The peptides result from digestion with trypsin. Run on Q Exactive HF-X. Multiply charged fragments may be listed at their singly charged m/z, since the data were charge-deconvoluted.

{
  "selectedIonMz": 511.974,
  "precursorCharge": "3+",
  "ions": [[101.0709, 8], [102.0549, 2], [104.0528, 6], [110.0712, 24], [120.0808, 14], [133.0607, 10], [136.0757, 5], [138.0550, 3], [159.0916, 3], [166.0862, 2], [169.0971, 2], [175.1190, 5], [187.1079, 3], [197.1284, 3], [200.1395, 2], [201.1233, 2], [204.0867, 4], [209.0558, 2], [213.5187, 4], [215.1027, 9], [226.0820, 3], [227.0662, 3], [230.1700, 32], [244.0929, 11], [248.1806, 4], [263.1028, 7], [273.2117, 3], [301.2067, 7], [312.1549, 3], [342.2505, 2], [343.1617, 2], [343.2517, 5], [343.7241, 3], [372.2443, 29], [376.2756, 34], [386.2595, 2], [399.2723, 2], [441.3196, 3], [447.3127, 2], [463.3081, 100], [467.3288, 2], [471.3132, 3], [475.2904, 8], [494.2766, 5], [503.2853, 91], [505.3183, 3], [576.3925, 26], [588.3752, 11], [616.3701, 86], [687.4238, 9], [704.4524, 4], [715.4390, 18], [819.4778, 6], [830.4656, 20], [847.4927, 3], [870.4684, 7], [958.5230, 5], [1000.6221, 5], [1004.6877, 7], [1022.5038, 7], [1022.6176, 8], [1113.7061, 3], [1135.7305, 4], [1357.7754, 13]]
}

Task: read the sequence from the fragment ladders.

From precursor m/z 511.974 and charge 3+, the neutral mass comes to 1532.900 Da.

Take water plus a proton (19.018) as the start and read the y series from the C-terminus:
y1 376.2756: +357.2578 = K(+229.16)
y2 463.3081: +87.0325 = S
y3 576.3925: +113.0844 = L/I
y4 704.4524: +128.0599 = Q
y5 819.4778: +115.0254 = tentatively D
Subtracting the last y ion from MH+: 714.43 = residues left unassigned

Here is the b series, read from the N-terminus and starting from a proton (1.007):
b1 301.2067: +300.1994 = A with the terminal +229.16
b2 372.2443: +71.0376 = A
b3 503.2853: +131.0410 = M
b4 616.3701: +113.0848 = L/I
b5 715.4390: +99.0689 = V
b6 830.4656: +115.0266 = tentatively D
b7 958.5230: +128.0574 = Q
MH+ less water exceeds the last b ion by 557.37, corresponding to residues left unassigned

What the steps support is [+229.1629]-AAMLV[115.0266]QLSK[+229.1629]; they leave the rest open. I and L are not distinguished.

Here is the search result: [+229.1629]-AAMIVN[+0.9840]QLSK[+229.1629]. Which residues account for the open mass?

N[+0.9840] weighs 115.027, for the gap of 115.0266.
Peptide mass: 1532.900 Da (calculated).

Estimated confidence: firm, 99%
Fragment annotation:
mz,ion
101.07,imm. Q
104.05,imm. M
187.11,int(VN[+0.9840]-CO)
201.12,int(LS)
215.10,int(VN[+0.9840])
230.17,cleaved tag
244.09,int(N[+0.9840]Q)
273.21,a1+
301.21,b1+
343.16,int(VN[+0.9840]Q)
343.72,y4-H2O++
372.24,b2+
376.28,y1+
463.31,y2+
475.29,a3+
503.29,b3+
576.39,y3+
588.38,a4+
616.37,b4+
687.42,y4-NH3+
704.45,y4+
715.44,b5+
819.48,y5+
830.47,b6+
958.52,b7+